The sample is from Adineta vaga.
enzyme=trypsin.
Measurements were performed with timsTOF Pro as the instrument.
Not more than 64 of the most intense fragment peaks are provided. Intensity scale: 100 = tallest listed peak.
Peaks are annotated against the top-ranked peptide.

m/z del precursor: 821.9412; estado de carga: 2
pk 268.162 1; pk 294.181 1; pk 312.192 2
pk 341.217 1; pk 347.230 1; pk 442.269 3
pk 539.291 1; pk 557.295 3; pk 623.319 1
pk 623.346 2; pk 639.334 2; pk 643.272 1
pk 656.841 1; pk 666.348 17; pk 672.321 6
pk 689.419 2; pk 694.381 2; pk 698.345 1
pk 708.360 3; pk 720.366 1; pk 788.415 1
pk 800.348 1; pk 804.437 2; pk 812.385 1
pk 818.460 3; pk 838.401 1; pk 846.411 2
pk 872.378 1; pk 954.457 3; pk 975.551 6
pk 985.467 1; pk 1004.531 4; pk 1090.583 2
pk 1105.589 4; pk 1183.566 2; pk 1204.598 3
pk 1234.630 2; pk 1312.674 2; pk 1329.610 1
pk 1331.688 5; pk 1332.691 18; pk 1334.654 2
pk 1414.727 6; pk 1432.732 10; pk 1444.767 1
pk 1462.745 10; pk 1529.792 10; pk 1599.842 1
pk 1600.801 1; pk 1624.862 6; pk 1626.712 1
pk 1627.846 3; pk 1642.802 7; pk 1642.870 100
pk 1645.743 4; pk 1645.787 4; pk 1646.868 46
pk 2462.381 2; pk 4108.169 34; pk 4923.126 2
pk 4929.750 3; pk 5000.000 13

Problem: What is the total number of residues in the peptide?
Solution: Residues: 14.

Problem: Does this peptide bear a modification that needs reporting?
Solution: No, none to report.

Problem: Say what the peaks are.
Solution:
b3-18	294.181
b3	312.192
y3	347.230
b6	639.334
y11^2	666.348
y6	689.419
y12-17^2	708.360
y7	818.460
b8	954.457
y8	1004.531
y9	1105.589
b10	1183.566
y10	1234.630
y11	1331.688
y12-18	1414.727
y12	1432.732
y13	1529.792
precursor	1642.870

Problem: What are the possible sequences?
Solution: LPTPETWETQISLK
Assignment confidence: secure, 99%
Lower-ranked matches: none in contention

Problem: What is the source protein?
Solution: TROVE domain-containing protein (XAT740_LOCUS26698, A0A815AMW7, Adineta ricciae), residues 524 to 537 (shared; other genes: 8).

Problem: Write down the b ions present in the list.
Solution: b3, b6, b8 and b10.